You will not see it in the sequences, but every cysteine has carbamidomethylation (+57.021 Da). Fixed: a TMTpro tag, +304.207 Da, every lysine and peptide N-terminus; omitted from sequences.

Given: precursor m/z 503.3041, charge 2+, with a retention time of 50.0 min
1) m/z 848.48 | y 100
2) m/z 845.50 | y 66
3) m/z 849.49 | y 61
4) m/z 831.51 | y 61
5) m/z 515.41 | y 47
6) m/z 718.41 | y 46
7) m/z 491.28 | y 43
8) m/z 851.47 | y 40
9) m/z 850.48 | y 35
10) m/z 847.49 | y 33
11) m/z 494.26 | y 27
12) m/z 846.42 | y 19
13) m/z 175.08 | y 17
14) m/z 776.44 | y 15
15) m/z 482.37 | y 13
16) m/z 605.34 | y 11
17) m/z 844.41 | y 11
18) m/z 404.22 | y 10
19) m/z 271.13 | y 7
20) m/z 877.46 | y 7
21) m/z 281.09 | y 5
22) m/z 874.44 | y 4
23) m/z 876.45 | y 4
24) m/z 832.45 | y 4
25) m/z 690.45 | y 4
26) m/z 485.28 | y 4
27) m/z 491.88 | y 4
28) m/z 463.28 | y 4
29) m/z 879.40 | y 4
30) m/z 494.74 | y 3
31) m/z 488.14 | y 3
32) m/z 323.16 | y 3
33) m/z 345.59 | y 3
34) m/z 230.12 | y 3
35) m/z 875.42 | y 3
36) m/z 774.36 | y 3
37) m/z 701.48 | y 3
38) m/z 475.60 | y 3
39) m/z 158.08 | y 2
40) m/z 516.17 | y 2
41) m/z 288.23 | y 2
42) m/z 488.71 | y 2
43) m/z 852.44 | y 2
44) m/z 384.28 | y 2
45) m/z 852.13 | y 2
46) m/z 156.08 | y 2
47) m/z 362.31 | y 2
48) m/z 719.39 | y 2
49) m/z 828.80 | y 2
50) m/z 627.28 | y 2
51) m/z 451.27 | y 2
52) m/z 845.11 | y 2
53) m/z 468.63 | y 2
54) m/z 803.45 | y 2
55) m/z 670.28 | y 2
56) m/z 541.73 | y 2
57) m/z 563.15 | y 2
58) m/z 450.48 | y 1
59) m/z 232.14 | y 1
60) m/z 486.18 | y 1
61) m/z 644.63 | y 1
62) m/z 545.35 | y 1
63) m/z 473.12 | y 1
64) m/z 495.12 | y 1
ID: GEGGILR (confident, 99%)
Mods: only the fixed ones | Calculated mass: 1004.5939 Da | Precursor error: -0.3 ppm | Explained intensity: 36% | Bonds covered: 5 of 6 | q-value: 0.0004
Marked peaks:
158.08  y1-NH3+
175.08  y1+
271.13  y2-NH3+
288.23  y2+
362.31  b1+
384.28  y3-NH3+
463.28  a2+
491.28  b2+
494.26  parent-H2O++
515.41  y5+
605.34  b4+
690.45  a5+
718.41  b5+
719.39  b5+ iso1
831.51  b6+
832.45  b6+ iso1

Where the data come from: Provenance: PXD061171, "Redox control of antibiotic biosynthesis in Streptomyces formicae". organism=Streptomyces formicae. Sample details: material: whole-cell biomass; medium: SFM agar; time: 5 days growth. Proteolysis was carried out with trypsin. Acquired on Orbitrap Eclipse with CID. Fragments were measured at unit resolution, so match them within 0.5 m/z.